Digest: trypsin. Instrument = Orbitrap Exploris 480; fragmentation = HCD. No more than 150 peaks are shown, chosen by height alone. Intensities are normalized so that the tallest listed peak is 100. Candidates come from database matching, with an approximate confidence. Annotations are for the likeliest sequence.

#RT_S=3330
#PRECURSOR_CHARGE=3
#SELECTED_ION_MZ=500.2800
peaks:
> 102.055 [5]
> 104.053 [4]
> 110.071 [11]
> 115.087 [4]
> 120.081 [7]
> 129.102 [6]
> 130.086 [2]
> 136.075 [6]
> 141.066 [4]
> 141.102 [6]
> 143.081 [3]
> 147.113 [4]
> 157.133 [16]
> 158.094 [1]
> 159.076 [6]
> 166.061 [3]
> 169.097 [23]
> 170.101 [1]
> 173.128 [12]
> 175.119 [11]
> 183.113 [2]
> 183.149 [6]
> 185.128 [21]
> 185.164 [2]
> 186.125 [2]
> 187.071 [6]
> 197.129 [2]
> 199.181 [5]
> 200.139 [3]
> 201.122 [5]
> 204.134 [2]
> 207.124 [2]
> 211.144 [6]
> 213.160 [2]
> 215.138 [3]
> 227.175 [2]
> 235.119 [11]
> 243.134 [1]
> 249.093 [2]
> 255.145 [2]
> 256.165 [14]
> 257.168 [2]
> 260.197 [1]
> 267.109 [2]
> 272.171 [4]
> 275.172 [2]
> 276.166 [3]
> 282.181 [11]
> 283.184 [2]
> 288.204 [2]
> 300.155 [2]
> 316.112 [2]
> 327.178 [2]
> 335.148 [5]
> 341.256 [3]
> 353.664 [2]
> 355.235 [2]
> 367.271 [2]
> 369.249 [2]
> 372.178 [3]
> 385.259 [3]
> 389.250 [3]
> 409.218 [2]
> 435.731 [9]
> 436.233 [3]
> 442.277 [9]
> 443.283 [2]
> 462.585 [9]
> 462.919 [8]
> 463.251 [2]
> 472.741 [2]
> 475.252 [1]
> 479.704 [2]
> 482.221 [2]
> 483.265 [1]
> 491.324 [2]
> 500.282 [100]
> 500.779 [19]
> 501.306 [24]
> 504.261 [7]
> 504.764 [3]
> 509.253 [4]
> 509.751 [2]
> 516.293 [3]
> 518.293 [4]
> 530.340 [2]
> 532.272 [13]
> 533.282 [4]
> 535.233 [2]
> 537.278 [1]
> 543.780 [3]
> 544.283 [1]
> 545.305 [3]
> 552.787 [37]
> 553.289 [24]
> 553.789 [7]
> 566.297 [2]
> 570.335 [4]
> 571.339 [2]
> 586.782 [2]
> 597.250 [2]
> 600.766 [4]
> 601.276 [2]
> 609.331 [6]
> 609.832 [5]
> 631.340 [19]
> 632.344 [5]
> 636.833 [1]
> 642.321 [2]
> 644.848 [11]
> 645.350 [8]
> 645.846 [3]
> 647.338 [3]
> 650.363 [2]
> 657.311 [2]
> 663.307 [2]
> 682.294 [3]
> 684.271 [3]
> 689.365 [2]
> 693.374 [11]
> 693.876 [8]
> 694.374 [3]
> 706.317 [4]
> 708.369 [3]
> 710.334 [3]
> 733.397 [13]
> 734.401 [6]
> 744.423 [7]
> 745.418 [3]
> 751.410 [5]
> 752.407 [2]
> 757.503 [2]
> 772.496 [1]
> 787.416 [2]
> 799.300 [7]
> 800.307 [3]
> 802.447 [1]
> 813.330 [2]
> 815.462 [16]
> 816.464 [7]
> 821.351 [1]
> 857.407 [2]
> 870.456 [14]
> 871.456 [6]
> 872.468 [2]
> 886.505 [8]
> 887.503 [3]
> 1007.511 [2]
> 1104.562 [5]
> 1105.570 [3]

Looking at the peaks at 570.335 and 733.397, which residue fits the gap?
Subtraction gives 163.062, which matches the residue mass of tyrosine (Y) (163.063).

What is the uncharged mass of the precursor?
Taking the proton mass 1.00728 off the m/z and then multiplying by 3 gives 1497.818 Da.

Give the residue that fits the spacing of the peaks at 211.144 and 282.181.
Gap: 71.037 | Match: alanine (A) | Residue mass: 71.037

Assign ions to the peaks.
500.282: precursor 3+; 552.787: y9 2+; 553.289: y9 2+ iso1; 870.456: y7; 733.397: y6; 175.119: y1; 693.374: y12 2+; 282.181: b3; 644.848: y11 2+; 110.071: imm H; 442.277: y4; 462.585: y12 3+; 435.731: y7 2+; 462.919: y12 3+ iso1; 645.350: y11 2+ iso1; 693.876: y12 2+ iso1; 504.261: y8 2+; 553.789: y9 2+ iso2; 609.331: y10 2+; 136.075: imm Y; 211.144: b2; 183.149: a2; 871.456: y7 iso1; 734.401: y6 iso1; 1104.562: y9; 609.832: y10 2+ iso1; 570.335: y5; 694.374: y12 2+ iso2; 436.233: y7 2+ iso1; 1105.570: y9 iso1; 504.764: y8 2+ iso1; 645.846: y11 2+ iso2; 516.293: internal PAIPH; 372.178: internal PHH; 463.251: y12 3+ iso2; 1007.511: y8; 443.283: y4 iso1; 571.339: y5 iso1; 283.184: b3 iso1; 158.094: y1-NH3

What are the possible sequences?
LPAIPHHYQPAVR
How sure: 99%